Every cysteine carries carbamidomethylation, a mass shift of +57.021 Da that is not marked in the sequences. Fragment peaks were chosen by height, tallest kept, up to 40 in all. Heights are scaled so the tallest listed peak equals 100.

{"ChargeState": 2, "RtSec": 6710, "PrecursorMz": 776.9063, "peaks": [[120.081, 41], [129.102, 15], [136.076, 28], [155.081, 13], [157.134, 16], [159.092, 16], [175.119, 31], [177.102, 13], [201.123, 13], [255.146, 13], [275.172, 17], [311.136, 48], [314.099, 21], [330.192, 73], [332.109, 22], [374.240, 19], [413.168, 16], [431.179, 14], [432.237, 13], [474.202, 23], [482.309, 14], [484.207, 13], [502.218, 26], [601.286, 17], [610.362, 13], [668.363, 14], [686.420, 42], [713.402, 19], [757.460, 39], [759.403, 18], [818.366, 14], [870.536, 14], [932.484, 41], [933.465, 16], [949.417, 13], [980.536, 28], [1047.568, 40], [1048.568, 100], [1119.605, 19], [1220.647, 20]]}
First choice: (-17.03)-QAQYVAQLHVWAR
ID confidence: very high, 99%
Close rivals: nothing close
Modified residues: cyclisation to pyroglutamate on the N-terminus
Precursor error: +2.2 ppm
Intensity explained: 22%
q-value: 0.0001
Protein match: ESX-1 secretion-associated protein EspB (espB, P9WJD9)
Protein's organism: Mycobacterium tuberculosis
Observed mass: 1551.798 Da
Order not fixed by the main ion series: Q1-Q3, A6-L8, H9-V10, W11-A12
Annotated peaks:
136.076  immonium Y
155.081  a2
159.092  immonium W
175.119  y1
311.136  b3
432.237  y3
474.202  b4
668.363  y5
980.536  y8

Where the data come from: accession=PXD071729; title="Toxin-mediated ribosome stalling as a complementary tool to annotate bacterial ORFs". Sample origin: Mycobacterium tuberculosis H37Rv. Proteins were cut into peptides with trypsin. The data come from Orbitrap Eclipse.